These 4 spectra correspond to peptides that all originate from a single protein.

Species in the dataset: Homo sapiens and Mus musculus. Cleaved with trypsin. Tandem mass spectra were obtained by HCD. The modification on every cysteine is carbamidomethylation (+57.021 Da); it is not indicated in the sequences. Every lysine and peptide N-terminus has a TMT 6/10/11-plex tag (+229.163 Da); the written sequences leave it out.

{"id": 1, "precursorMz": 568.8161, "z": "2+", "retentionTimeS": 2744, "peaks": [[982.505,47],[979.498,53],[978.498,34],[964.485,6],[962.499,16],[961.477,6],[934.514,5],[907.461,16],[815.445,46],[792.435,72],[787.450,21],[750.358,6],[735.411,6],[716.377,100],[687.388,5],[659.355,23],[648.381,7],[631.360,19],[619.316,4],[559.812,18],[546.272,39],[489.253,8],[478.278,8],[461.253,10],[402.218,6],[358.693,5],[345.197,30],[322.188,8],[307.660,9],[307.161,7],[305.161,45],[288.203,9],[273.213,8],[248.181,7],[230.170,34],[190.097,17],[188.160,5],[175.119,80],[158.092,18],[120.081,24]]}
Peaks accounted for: 120.081 -> immonium F, 158.092 -> y1-NH3, 175.119 -> y1, 230.170 -> tag ion, 305.161 -> y2-NH3, 322.188 -> y2, 345.197 -> b1, 402.218 -> b2, 461.253 -> a3, 478.278 -> y4, 489.253 -> b3, 546.272 -> b4, 559.812 -> parent-H2O++, 631.360 -> y6-NH3, 648.381 -> y6, 659.355 -> b5, 716.377 -> b6, 735.411 -> y7, 787.450 -> a7, 792.435 -> y8, 815.445 -> b7
Putative IDs:
#1 DGSGIGVFR, 99%

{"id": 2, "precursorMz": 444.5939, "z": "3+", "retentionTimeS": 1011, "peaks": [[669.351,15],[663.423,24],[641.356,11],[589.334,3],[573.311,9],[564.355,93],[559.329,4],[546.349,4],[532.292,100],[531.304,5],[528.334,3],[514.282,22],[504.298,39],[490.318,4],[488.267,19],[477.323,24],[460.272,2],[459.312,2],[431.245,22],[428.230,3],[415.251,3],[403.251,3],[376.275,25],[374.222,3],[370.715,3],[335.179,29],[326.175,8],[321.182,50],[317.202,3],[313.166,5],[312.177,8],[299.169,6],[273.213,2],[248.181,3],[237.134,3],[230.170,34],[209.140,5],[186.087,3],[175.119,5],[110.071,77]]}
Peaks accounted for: 110.071 -> immonium H, 209.140 -> int HV-CO, 230.170 -> tag ion, 237.134 -> int HV, 317.202 -> b1, 326.175 -> b5-H2O++, 335.179 -> b5++, 374.222 -> b2, 376.275 -> y1, 403.251 -> a3, 428.230 -> b7++, 431.245 -> b3, 459.312 -> y2-H2O, 477.323 -> y2, 504.298 -> a4, 514.282 -> b4-H2O, 532.292 -> b4, 546.349 -> y3-H2O, 564.355 -> y3, 641.356 -> a5, 663.423 -> y4, 669.351 -> b5
Putative IDs:
#1 SGGTHVSTK, 99%

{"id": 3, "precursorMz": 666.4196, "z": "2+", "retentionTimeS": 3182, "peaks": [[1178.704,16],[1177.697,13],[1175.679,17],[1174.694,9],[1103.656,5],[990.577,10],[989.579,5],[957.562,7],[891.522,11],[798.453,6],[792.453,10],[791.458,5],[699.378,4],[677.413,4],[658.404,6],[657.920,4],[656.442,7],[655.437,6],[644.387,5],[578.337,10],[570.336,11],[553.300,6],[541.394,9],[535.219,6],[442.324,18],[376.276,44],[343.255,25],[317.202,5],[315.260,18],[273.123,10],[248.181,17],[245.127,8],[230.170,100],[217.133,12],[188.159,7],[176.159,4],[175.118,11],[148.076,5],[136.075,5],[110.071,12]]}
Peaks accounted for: 230.170 -> tag ion, 315.260 -> a1, 343.255 -> b1, 376.276 -> y1, 442.324 -> b2, 541.394 -> b3, 578.337 -> y3, 655.437 -> b4, 677.413 -> y4, 791.458 -> y5, 989.579 -> y7
Putative IDs:
#1 IVVNVSDK, 99%

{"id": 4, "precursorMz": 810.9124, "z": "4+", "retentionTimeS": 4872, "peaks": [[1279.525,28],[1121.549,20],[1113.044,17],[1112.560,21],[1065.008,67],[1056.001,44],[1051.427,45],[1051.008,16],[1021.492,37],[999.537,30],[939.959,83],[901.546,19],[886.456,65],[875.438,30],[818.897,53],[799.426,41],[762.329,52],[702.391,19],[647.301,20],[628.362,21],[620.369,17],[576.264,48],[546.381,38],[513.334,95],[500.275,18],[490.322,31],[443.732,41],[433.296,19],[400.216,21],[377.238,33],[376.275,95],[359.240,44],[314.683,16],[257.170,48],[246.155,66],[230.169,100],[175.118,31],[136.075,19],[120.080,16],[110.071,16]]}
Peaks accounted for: 110.071 -> immonium H, 136.075 -> immonium Y, 230.169 -> tag ion, 257.170 -> y2++, 314.683 -> y3++, 376.275 -> y1, 400.216 -> y5++, 443.732 -> y6++, 500.275 -> y7++, 513.334 -> y2, 576.264 -> b3, 628.362 -> y3, 647.301 -> b4, 762.329 -> b5, 799.426 -> y5, 818.897 -> b11++, 875.438 -> b12++, 886.456 -> y6, 939.959 -> b13++, 999.537 -> y7, 1021.492 -> b14++, 1051.427 -> b8, 1056.001 -> b15-H2O++, 1065.008 -> b15++, 1113.044 -> b16-NH3++, 1121.549 -> b16++, 1279.525 -> b10
Putative IDs:
#1 ACDADSSDLDKLEYSILSGNDHK, 99%

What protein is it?
FAT atypical cadherin 1 (Fat1, A0A1L1SQU7, Mus musculus).